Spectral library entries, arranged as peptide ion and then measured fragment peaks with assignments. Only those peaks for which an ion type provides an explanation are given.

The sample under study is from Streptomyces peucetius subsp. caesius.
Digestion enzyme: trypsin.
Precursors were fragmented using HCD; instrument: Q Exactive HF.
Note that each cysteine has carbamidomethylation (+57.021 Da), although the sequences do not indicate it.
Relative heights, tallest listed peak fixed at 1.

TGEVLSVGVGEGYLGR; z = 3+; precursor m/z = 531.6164
112.087 [0.047] "Imm-R-NH3";
129.103 [0.356] "int. VG-CO";
131.082 [0.063] "a2+";
136.076 [0.350] "Imm-Y";
141.066 [0.139] "b2-H2O+";
143.118 [0.047] "int. LG-CO";
157.097 [0.097] "int. VG";
158.092 [0.126] "y1-NH3+";
159.077 [0.293] "b2+";
159.112 [0.081] "int. SV-CO";
171.113 [0.044] "int. LG";
173.129 [0.046] "int. LS-CO";
175.119 [0.436] "y1+";
183.113 [0.060] "int. LS-H2O";
185.165 [0.105] "int. VL-CO";
187.072 [0.302] "int. GE";
187.108 [0.073] "int. SV";
201.124 [0.090] "int. LS";
213.160 [0.069] "int. VL";
215.114 [0.071] "y2-NH3+";
229.120 [0.065] "int. EV";
232.141 [0.291] "y2+";
244.093 [0.070] "int. GEG";
244.130 [0.053] "int. SVG";
286.139 [0.145] "int. GEV";
288.119 [0.232] "b3+";
328.198 [0.063] "y3-NH3+";
345.224 [0.258] "y3+";
359.192 [0.049] "a4+";
387.190 [0.096] "b4+";
508.291 [0.150] "y4+";
565.310 [0.860] "y5+";
569.292 [0.067] "b6-H2O+";
694.353 [0.204] "y6+";
725.389 [0.087] "b8-H2O+";
733.363 [0.073] "y7-H2O+";
751.374 [1.000] "y7+";
850.442 [0.085] "y8+";
907.462 [0.198] "y9+"
Chance of being right: 0.99

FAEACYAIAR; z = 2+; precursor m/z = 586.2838
84.045 [0.067] "Imm-E-H2O";
86.097 [0.138] "Imm-L/I";
102.055 [0.093] "Imm-E";
112.087 [0.034] "Imm-R-NH3";
120.081 [1.000] "Imm-F";
136.076 [0.130] "Imm-Y";
173.092 [0.059] "int. AE-CO";
175.119 [0.187] "y1+";
191.118 [0.499] "a2+";
201.087 [0.116] "int. AE";
219.113 [0.328] "b2+";
246.156 [0.083] "y2+";
272.122 [0.056] "int. AEA";
348.156 [0.097] "b3+";
359.239 [0.044] "y3+";
395.138 [0.046] "int. ACY";
430.277 [0.138] "y4+";
593.341 [0.197] "y5+";
753.371 [0.254] "y6+";
824.411 [0.397] "y7+";
953.451 [0.259] "y8+";
1024.486 [0.095] "y9+"
Chance of being right: 0.99

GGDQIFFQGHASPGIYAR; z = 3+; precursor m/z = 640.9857
136.076 [0.567] "Imm-Y";
158.092 [0.329] "y1-NH3+";
173.056 [0.259] "int. GD";
175.119 [0.768] "y1+";
229.129 [0.161] "y2-NH3+";
230.077 [0.554] "b3+";
244.092 [0.764] "int. DQ";
301.115 [0.264] "int. GDQ";
358.135 [0.241] "b4+";
409.220 [0.170] "y3+";
486.256 [0.174] "y9++";
570.282 [0.257] "y11-NH3++";
579.324 [0.169] "y5+";
600.282 [0.167] "b6-H2O+";
676.380 [1.000] "y6+";
725.860 [0.300] "y13++";
726.359 [0.307] "y13++ 13C";
763.409 [0.896] "y7+";
834.450 [0.977] "y8+";
971.504 [0.184] "y9+";
1028.531 [0.679] "y10+";
1156.584 [0.158] "y11+"
Chance of being right: 0.99